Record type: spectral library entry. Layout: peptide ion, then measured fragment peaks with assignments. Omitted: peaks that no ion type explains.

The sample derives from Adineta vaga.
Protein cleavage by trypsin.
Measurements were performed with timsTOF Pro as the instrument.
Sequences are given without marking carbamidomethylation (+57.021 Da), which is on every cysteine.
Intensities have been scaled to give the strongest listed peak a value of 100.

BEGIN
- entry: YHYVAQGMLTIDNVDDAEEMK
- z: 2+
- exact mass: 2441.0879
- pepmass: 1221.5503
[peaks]
301.132 -> 36 b2, 464.191 -> 40 b3, 535.272 -> 14 a4, 536.242 -> 20 y4, 563.258 -> 52 b4, 607.281 -> 35 y5, 634.303 -> 100 b5, 688.337 -> 23 b12-NH3^2+,
762.354 -> 43 b6, 837.338 -> 31 y7, 1050.452 -> 45 y9, 1071.495 -> 14 y19^2+, 1165.474 -> 15 y10, 1212.532 -> 28 precursor-H2O^2+, 1492.672 -> 22 y13
END
Estimated probability: 99%

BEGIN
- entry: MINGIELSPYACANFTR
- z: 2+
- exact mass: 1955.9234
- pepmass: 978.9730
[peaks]
217.137 -> 5 a2, 276.167 -> 4 y2, 285.156 -> 17 internal ING, 359.175 -> 7 b3, 414.199 -> 15 internal NGIE, 416.196 -> 51 b4, 423.236 -> 7 y3, 501.286 -> 38 a5,
512.254 -> 11 b5-NH3, 529.280 -> 39 b5, 537.279 -> 9 y4, 550.256 -> 5 y9^2+, 608.317 -> 14 y5, 630.327 -> 13 a6, 640.316 -> 7 b6-H2O, 641.297 -> 17 b6-NH3,
658.324 -> 56 b6, 743.414 -> 11 a7, 753.399 -> 4 b7-H2O, 754.383 -> 18 b7-NH3, 768.347 -> 21 y6, 771.405 -> 46 b7, 830.442 -> 11 a8, 839.381 -> 15 y7,
840.425 -> 15 b8-H2O, 841.417 -> 22 b8-NH3, 856.910 -> 13 y15^2+, 857.407 -> 17 y15^2+ isotope, 858.438 -> 51 b8, 913.451 -> 4 y16^2+, 969.962 -> 12 precursor-H2O^2+, 970.459 -> 26 precursor-NH3^2+,
1002.442 -> 9 y8, 1099.499 -> 100 y9, 1186.529 -> 61 y10, 1299.613 -> 23 y11, 1428.657 -> 26 y12
END
Estimated probability: 99%

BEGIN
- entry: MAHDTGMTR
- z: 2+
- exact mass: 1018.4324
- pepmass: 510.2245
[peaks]
400.178 -> 11 y7-H2O^2+, 409.190 -> 22 y7^2+, 444.699 -> 8 y8^2+, 445.204 -> 8 y8^2+ isotope, 464.228 -> 15 y4, 547.265 -> 11 y5-H2O, 556.217 -> 9 b5, 565.276 -> 54 y5,
613.241 -> 8 b6, 663.276 -> 18 y6-NH3, 680.307 -> 100 y6, 817.367 -> 25 y7, 888.407 -> 16 y8
END
Estimated probability: 99%

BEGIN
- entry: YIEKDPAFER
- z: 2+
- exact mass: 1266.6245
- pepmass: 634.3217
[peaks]
240.133 -> 8 internal EK-H2O, 249.161 -> 13 a2, 258.146 -> 5 internal EK, 277.155 -> 14 b2, 373.175 -> 7 internal EKD, 406.201 -> 5 b3, 431.726 -> 3 y7^2+, 434.208 -> 2 y3-NH3,
451.232 -> 2 y3, 486.255 -> 6 internal IEKD, 487.243 -> 9 y8-H2O^2+, 496.248 -> 20 y8^2+, 522.270 -> 2 y4, 534.295 -> 3 b4, 552.790 -> 10 y9^2+, 602.293 -> 5 y5-NH3,
619.322 -> 100 y5, 625.320 -> 5 precursor-H2O^2+, 625.810 -> 5 precursor-NH3^2+, 631.304 -> 3 b5-H2O, 649.321 -> 21 b5, 717.325 -> 4 y6-NH3, 734.346 -> 39 y6, 844.434 -> 5 y7-H2O,
862.442 -> 37 y7, 973.487 -> 3 y8-H2O, 991.485 -> 65 y8
END
Estimated probability: 99%

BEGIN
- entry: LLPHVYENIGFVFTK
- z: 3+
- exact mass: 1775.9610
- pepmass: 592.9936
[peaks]
235.119 -> 5 internal PH, 334.189 -> 6 internal PHV, 377.217 -> 3 y3-H2O, 395.230 -> 16 y3, 475.241 -> 2 b8-NH3^2+, 483.757 -> 4 b8^2+, 494.300 -> 18 y4, 532.365 -> 2 a5,
560.354 -> 9 b5, 626.294 -> 12 internal PHVYE, 641.364 -> 16 y5, 695.426 -> 3 a6, 698.388 -> 100 y6, 718.868 -> 3 y12-NH3^2+, 723.421 -> 3 b6, 727.373 -> 8 y12^2+,
727.879 -> 8 y12^2+ isotope, 740.335 -> 30 internal PHVYEN, 766.901 -> 3 y13-H2O^2+, 767.391 -> 7 y13-NH3^2+, 767.892 -> 13 y13-NH3^2+ isotope, 775.903 -> 25 y13^2+, 811.476 -> 5 y7, 812.477 -> 5 y7 isotope,
832.448 -> 3 y14^2+, 852.465 -> 16 b7, 925.506 -> 3 y8, 948.491 -> 3 b8-H2O, 966.500 -> 38 b8, 1037.531 -> 3 y9-NH3, 1217.631 -> 2 y10
END
Estimated probability: 99%